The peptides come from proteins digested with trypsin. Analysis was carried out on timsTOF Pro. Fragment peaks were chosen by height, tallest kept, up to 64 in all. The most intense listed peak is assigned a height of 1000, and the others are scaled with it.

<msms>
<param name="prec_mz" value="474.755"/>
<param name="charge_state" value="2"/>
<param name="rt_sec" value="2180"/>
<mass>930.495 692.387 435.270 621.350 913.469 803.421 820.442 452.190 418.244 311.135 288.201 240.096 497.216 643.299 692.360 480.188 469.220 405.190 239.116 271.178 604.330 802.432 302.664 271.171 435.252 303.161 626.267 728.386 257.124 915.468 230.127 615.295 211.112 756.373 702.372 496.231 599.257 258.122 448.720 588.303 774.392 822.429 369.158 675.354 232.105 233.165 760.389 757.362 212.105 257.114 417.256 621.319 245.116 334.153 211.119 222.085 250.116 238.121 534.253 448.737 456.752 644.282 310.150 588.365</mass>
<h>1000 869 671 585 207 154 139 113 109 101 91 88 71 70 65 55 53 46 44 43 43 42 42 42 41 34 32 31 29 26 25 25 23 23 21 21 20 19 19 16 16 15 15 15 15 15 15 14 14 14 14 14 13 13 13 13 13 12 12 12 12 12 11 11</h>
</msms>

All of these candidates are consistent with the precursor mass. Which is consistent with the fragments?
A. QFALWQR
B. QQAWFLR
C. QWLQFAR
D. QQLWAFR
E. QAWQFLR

Answer B: QQAWFLR. Ion matches (b and y): 2 for A, 7 for B, 2 for C, 4 for D and 4 for E.

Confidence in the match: confident
Labelled peaks: 288.201 y2; 435.270 y3; 621.350 y4; 692.387 y5; 820.442 y6; 257.124 b2; 774.392 b6; 271.178 y2-NH3; 418.244 y3-NH3; 302.664 y4-NH3++; 675.354 y5-NH3; 803.421 y6-NH3; 239.116 b2-H2O; 240.096 b2-NH3; 310.150 b3-H2O; 311.135 b3-NH3; 496.231 b4-H2O; 497.216 b4-NH3; 643.299 b5-H2O; 644.282 b5-NH3; 756.373 b6-H2O; 757.362 b6-NH3; 230.127 AW-CO internal; 258.122 AW internal; 334.153 WF internal; 405.190 AWF internal